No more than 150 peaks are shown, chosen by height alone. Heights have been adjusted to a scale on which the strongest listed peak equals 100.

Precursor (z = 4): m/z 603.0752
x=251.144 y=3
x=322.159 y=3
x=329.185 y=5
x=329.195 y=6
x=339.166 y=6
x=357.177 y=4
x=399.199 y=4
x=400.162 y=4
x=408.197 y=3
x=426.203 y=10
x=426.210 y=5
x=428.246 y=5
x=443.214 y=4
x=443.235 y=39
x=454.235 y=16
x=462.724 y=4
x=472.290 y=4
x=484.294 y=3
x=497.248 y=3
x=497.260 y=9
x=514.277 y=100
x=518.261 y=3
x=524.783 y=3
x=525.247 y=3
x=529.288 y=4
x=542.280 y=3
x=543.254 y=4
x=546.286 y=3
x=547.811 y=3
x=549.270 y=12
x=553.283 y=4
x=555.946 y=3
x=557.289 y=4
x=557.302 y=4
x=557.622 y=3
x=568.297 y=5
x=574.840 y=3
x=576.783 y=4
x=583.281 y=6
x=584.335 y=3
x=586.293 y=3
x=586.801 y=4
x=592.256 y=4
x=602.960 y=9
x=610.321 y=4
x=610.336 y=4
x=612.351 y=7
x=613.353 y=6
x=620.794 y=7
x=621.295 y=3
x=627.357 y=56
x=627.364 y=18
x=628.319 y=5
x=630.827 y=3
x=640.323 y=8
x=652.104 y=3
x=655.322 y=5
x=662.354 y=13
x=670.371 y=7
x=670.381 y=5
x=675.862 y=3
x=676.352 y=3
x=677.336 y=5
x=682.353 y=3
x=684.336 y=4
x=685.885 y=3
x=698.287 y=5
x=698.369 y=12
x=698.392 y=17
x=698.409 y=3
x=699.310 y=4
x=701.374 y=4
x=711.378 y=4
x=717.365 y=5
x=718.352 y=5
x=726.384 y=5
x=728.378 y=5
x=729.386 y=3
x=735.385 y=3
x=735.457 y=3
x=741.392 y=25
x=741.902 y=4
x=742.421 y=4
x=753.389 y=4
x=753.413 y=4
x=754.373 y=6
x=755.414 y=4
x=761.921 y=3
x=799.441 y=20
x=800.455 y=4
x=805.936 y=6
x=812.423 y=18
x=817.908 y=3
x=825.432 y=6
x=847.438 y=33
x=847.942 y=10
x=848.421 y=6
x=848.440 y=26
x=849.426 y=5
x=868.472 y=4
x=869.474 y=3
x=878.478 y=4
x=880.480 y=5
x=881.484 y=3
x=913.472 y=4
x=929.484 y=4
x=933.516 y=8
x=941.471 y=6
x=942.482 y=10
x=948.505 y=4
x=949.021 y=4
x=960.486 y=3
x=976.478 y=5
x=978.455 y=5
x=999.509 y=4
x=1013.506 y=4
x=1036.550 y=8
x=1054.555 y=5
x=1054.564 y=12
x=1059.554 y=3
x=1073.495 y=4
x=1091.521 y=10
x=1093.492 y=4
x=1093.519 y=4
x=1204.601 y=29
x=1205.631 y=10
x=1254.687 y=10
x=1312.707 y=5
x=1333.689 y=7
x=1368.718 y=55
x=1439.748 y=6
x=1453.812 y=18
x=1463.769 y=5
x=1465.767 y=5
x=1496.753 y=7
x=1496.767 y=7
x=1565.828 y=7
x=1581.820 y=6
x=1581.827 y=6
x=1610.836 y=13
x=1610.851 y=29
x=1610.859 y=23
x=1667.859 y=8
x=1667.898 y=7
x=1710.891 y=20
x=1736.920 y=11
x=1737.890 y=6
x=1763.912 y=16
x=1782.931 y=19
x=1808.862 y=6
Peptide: IKGNAQEAEIKADIETALANGPR (0.99)
Modifications: none
Chemical formula: C102H173N31O36
Calculated mass: 2408.2660 Da
Explained intensity: 39%
Protein: Isocitrate dehydrogenase [NADP] (D1632_09180, A0A3M7LB53)
Residues: 305-327
Species: Chryseobacterium nematophagum
Order not fixed by the main ion series: I1-A5, K11-D13, I14-E15, G21-R23
Peaks accounted for:
y(3): 329.195
y(4)-NH3: 426.210
internal EAEI: 443.214
y(4): 443.235
b(9)-NH3++: 462.724
b(5): 484.294
y(5)-NH3: 497.248
y(5): 514.277
y(6)-NH3: 610.336
b(6): 612.351
y(6): 627.357
b(13)-H2O++: 675.862
b(13)-NH3++: 676.352
y(7): 698.392
y(14)-NH3++: 726.384
b(7): 741.392
y(8): 799.441
b(15)++: 805.936
b(8): 812.423
b(16)-H2O++: 847.438
b(16)-H2O++ isotope: 847.942
a(9): 913.472
b(9): 941.471
b(18)++: 948.505
b(10)-H2O: 1036.550
b(10): 1054.555
b(13): 1368.718
b(14)-H2O: 1463.769
b(15): 1610.836
b(17): 1782.931

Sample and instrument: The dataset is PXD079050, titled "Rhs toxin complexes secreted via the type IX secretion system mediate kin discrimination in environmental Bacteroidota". Biological source: Chryseobacterium nematophagum. Experimental condition: material: culture supernatant (secreted proteins); time: overnight culture; extract: TCA precipitation. The enzyme used for digestion was trypsin. The measurements were made on timsTOF HT.